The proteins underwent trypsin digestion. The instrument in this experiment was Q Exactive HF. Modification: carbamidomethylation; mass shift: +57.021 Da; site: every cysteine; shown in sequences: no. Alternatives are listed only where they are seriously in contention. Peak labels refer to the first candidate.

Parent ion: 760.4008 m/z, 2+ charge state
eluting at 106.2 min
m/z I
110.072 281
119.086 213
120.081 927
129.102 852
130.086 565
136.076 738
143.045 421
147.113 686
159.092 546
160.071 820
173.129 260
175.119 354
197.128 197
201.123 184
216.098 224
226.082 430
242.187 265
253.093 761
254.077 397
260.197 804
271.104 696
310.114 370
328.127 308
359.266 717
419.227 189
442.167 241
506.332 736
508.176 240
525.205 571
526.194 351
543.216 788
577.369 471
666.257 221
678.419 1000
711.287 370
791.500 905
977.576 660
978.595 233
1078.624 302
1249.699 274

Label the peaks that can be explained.
147.113 y1 +K; 260.197 y2 +L; 359.266 y3 +V; 506.332 y4 +F; 577.369 y5 +A; 678.419 y6 +T; 791.500 y7 +L; 977.576 y8 +W; 1078.624 y9 +T; 1249.699 y11 +GN; 143.045 b1 +[+27.9949]-N; 271.104 b2 +Q; 328.127 b3 +G; 442.167 b4 +N; 543.216 b5 +T; 129.102 y1-H2O; 130.086 y1-NH3; 242.187 y2-H2O; 253.093 b2-H2O; 254.077 b2-NH3; 310.114 b3-H2O; 525.205 b5-H2O; 526.194 b5-NH3; 711.287 b6-H2O; 216.098 int(NT); 419.227 int(TAFV); 120.081 Imm-F; 159.092 Imm-W

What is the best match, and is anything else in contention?
[+27.9949]-NQGNTWLTAFVLK
How sure: 0.90
Not ruled out: none

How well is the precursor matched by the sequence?
Calculated m/z: 760.3988; error: +2.6 ppm.

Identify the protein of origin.
Pregnancy zone protein (PZP, P20742), residues 1041 to 1053 (shared; other genes: 1).

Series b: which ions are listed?
b1, b2, b3, b4 and b5.